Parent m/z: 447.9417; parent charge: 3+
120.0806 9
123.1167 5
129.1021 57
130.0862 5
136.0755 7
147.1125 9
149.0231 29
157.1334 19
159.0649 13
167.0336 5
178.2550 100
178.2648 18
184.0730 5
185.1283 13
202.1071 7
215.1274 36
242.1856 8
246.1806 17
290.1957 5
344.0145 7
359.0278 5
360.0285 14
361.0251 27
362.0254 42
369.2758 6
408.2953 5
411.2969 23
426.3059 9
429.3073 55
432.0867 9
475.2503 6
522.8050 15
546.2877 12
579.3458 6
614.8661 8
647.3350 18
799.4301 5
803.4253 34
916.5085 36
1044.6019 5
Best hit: IALKLGVTANDVK
Assignment confidence: 0.99
Precursor error: +0.4 ppm; Share of listed intensity explained: 39%; From protein: Malate dehydrogenase, cytoplasmic (MDH1, P40925); Location: 167-179; Taxon: Homo sapiens
Fragment assignments:
y1	147.1125
y2	246.1806
y4	475.2503
y5	546.2877
y6	647.3350
y8	803.4253
y9	916.5085
y10	1044.6019
y10^2	522.8050
y11^2	579.3458
y12^2	614.8661
b2	185.1283
b4	426.3059
y1-H2O	129.1021
y1-NH3	130.0862
b4-H2O	408.2953
b6-NH3^2	290.1957
a2	157.1334

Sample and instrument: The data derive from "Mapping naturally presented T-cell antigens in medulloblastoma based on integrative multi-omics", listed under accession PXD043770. Biological source: Homo sapiens. Sample details: material: brain tumor tissue; clinical group: medulloblastoma; extract: HLA class II immunoprecipitation (Tü39 and L243). Protease: none. Fragmentation was carried out by HCD, with Orbitrap Fusion Lumos as the instrument.